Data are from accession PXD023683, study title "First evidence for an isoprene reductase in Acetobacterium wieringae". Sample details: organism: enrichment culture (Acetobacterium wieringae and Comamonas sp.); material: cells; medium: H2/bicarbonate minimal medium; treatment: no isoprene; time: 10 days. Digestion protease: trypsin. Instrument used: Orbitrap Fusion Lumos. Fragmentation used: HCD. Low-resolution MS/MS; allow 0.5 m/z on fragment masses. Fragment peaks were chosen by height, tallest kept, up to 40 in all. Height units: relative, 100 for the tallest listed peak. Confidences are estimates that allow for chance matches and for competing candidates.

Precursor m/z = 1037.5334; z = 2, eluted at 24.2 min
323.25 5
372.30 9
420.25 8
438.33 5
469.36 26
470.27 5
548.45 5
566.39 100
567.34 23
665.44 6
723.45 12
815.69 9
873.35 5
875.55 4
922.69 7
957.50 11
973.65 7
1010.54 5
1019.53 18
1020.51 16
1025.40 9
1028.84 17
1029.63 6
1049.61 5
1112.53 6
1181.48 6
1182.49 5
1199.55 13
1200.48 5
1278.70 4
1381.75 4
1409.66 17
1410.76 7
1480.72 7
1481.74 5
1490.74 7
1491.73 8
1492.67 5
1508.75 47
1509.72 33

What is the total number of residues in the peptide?
Length: 19 residues.

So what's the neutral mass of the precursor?
2073.052 Da, calculated as (m/z − 1.00728) × 2.

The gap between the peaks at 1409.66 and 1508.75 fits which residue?
Here the gap is 99.09, a match for valine (V) with its residue mass of 99.07.

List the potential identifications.
TEVDSNQNHSSPIVPPPKK
Est. probability: 99%

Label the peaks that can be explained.
372.30 [y3], 469.36 [y4], 470.27 [y4 isotope], 548.45 [y5-H2O], 566.39 [y5], 567.34 [y5 isotope], 665.44 [y6], 815.69 [y15^2+], 875.55 [y8], 922.69 [y17^2+], 1025.40 [b9], 1028.84 [precursor-H2O^2+], 1049.61 [y10], 1112.53 [b10], 1181.48 [b11-H2O], 1199.55 [b11], 1200.48 [b11 isotope], 1278.70 [b12-H2O], 1381.75 [a13], 1409.66 [b13], 1480.72 [a14], 1490.74 [b14-H2O], 1491.73 [b14-NH3], 1492.67 [b14-NH3 isotope], 1508.75 [b14], 1509.72 [b14 isotope]

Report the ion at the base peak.
m/z 566.39, ion y5, the last 5 residues (PPPKK), charge 1+.

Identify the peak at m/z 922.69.
The peak at m/z 922.69 is y17^2+: the last 17 residues (VDSNQNHSSPIVPPPKK), charge 2+.

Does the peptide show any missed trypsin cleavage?
Yes, 1: after K18.

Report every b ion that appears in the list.
b9, b10, b11, b13 and b14.